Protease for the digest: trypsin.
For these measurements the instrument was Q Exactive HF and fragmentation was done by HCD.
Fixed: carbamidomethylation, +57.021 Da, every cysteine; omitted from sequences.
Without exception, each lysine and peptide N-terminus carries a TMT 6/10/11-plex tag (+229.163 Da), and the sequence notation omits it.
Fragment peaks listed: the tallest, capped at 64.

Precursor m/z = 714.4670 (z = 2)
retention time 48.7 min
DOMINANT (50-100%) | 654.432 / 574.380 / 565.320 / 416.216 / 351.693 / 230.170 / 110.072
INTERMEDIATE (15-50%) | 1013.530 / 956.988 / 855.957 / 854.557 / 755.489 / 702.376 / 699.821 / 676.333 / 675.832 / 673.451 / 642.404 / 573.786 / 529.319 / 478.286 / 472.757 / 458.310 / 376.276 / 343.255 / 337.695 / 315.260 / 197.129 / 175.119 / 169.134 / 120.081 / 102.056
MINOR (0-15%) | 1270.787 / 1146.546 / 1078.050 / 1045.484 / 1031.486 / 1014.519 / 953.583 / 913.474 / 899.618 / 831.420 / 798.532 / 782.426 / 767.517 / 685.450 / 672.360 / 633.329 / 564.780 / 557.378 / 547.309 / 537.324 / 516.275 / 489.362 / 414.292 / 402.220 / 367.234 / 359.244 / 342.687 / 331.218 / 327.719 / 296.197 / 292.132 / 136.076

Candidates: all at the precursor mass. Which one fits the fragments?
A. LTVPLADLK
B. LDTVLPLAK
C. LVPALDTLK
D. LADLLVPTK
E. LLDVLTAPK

Choose D, LADLLVPTK.

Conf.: very high
Peak labels: 376.276 is y1 | 574.380 is y3 | 673.451 is y4 | 899.618 is y6 | 343.255 is b1 | 414.292 is b2 | 529.319 is b3 | 642.404 is b4 | 755.489 is b5 | 854.557 is b6 | 315.260 is a1 | 230.170 is cleaved tag